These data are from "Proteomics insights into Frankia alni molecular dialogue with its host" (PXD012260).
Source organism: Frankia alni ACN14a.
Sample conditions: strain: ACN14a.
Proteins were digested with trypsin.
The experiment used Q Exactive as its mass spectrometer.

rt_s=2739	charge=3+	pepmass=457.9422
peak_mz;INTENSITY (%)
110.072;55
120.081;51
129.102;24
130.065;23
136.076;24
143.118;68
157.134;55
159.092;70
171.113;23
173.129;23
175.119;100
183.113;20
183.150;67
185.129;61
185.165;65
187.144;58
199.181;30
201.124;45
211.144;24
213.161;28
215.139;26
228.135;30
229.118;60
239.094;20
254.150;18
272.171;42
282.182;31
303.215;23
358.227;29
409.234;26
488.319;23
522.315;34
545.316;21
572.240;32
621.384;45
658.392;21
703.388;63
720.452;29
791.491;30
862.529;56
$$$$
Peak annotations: 175.119 is y1, 272.171 is y2, 409.234 is y3, 522.315 is y4, 621.384 is y5, 720.452 is y6, 791.491 is y7, 862.529 is y8, 358.227 is y10+++, 229.118 is b2, 201.124 is a2, 282.182 is internal API, 110.072 is immonium H
Possible peptides:
1. LDAPIAAVVIHPR | 0.99
Modifications: none; Chemical formula: C63H106N18O16; Calculated monoisotopic mass: 1370.8034 Da; Mass error: +1.0 ppm; Cleavages seen: 10 of 12; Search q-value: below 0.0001; Organism: Frankia alni; Observed mass: 1370.805 Da; Residues the ladder does not order: L1-D2, P4-I5